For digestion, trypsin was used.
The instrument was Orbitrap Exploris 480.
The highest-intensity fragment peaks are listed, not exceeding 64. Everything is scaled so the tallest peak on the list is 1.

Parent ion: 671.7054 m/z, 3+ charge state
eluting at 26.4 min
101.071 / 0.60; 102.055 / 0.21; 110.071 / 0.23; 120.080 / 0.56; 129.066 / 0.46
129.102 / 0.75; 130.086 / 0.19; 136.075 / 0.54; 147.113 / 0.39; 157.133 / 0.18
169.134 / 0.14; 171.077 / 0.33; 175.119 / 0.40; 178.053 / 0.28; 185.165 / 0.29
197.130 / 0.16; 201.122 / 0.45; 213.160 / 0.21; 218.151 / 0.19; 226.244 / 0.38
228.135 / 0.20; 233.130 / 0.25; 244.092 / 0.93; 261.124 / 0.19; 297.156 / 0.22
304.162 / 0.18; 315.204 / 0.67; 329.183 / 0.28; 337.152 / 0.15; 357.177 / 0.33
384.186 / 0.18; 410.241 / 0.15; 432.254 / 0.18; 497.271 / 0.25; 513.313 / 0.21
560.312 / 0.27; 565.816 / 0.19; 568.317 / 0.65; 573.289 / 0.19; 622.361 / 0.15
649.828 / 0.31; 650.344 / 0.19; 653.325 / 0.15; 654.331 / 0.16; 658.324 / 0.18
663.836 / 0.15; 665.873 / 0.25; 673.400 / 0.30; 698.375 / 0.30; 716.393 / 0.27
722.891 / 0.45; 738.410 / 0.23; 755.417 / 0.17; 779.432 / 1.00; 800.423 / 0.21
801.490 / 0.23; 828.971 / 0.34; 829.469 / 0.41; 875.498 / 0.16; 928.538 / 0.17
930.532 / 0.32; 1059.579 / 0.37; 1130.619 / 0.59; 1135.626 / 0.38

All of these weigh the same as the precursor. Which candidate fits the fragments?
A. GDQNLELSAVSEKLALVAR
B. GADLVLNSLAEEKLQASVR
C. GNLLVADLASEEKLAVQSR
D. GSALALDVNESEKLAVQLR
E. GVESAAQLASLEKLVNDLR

B, sequence GADLVLNSLAEEKLQASVR. Totals of matched b and y ions: 2 for A, 17 for B, 7 for C, 3 for D and 1 for E.

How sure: secure, 99%
Fragment ions:
175.119,y1
432.254,y4
560.312,y5
673.400,y6
801.490,y7
930.532,y8
1059.579,y9
1130.619,y10
565.816,y10++
622.361,y11++
665.873,y12++
722.891,y13++
779.432,y14++
828.971,y15++
129.066,b2
244.092,b3
357.177,b4
101.071,a2
329.183,a4
102.055,immonium E
829.469,y15++ isotope